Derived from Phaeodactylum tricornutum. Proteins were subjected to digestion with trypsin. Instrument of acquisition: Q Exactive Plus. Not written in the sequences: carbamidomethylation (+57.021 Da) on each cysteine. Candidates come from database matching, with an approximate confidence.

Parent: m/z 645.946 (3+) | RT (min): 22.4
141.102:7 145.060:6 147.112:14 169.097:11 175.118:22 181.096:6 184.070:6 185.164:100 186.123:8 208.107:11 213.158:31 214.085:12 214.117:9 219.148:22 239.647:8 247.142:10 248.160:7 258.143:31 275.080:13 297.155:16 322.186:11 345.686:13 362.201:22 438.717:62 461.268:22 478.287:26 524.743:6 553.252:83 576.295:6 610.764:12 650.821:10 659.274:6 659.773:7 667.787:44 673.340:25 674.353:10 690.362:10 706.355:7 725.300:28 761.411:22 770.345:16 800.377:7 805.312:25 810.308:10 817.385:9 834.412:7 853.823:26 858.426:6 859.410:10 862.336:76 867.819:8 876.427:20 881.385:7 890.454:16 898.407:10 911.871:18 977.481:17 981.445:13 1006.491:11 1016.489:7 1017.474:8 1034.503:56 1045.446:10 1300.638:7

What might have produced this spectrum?
IVNCDNDGGDGEPDRFR
How sure: high, 99%

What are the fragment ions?
175.118: y1 | 322.186: y2 | 478.287: y3 | 239.647: y3(2+) | 690.362: y5 | 345.686: y5(2+) | 876.427: y7 | 438.717: y7(2+) | 524.743: y9(2+) | 553.252: y10(2+) | 610.764: y11(2+) | 667.787: y12(2+) | 725.300: y13(2+) | 805.312: y14(2+) | 862.336: y15(2+) | 911.871: y16(2+) | 213.158: b2 | 673.340: y5-17 | 858.426: y7-18 | 659.274: y12-17(2+) | 853.823: y15-17(2+) | 185.164: a2 | 186.123: internal VN-28 | 214.117: internal VN | 275.080: internal NC | 659.773: y12-17(2+) iso1
Likely co-fragmented peptide: SGLGSESNVVNTK, 2+, precursor 646.33. Ions: 145.060: b2 | 147.112: y1 | 248.160: y2 | 258.143: b3 | 362.201: y3 | 461.268: y4 | 761.411: y7 | 890.454: y8 | 977.481: y9 | 1034.503: y10